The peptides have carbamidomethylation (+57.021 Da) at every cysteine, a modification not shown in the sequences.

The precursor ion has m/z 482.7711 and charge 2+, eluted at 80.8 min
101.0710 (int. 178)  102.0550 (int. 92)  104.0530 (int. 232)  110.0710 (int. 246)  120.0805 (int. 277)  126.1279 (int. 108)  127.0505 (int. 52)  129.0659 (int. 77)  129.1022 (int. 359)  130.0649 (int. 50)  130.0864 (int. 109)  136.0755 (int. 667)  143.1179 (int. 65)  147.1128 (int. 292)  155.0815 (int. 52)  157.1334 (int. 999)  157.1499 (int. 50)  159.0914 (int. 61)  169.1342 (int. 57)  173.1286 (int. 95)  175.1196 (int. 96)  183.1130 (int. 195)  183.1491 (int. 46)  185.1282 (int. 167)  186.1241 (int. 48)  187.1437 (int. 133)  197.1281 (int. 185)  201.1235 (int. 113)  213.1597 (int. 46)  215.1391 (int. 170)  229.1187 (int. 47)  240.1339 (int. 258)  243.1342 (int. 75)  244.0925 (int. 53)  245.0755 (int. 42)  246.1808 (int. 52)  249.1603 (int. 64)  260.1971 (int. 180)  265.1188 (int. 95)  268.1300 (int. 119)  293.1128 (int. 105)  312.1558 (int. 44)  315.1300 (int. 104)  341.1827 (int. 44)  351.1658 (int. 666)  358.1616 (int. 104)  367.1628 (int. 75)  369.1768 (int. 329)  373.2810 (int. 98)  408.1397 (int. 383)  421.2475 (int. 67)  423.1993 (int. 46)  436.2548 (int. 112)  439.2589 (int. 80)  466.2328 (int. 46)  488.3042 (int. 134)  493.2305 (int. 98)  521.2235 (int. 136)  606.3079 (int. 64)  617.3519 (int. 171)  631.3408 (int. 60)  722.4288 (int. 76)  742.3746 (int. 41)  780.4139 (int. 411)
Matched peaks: 147.1128 = y1 +K, 260.1971 = y2 +L, 373.2810 = y3 +L, 488.3042 = y4 +D, 617.3519 = y5 +E, 780.4139 = y6 +Y, 185.1282 = b2 +AL, 129.1022 = y1-18, 130.0864 = y1-17, 157.1334 = a2, 358.1616 = int EDL, 408.1397 = int YED, 521.2235 = int LYED, 102.0550 = imm(E), 136.0755 = imm(Y)
Shortlist: {"ALYEDLLK": "99%"}
Modifications: none; Theoretical neutral mass: 963.5277 Da; Precursor mass error: -0.1 ppm; Matched intensity: 44%; Bond coverage: 6 of 7; Protein match: Malate/L-sulfolactate dehydrogenase (Rmet_5095, Q1LD22); Protein positions: 327-334; Measured neutral mass: 963.528 Da

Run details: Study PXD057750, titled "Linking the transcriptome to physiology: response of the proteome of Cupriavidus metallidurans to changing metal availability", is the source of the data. The biological source of the sample is Cupriavidus metallidurans CH34. The sample: medium: Tris-buffered mineral salt medium with sodium gluconate. The digest was prepared with trypsin. Fragmentation by HCD; spectra measured on Orbitrap Exploris 480.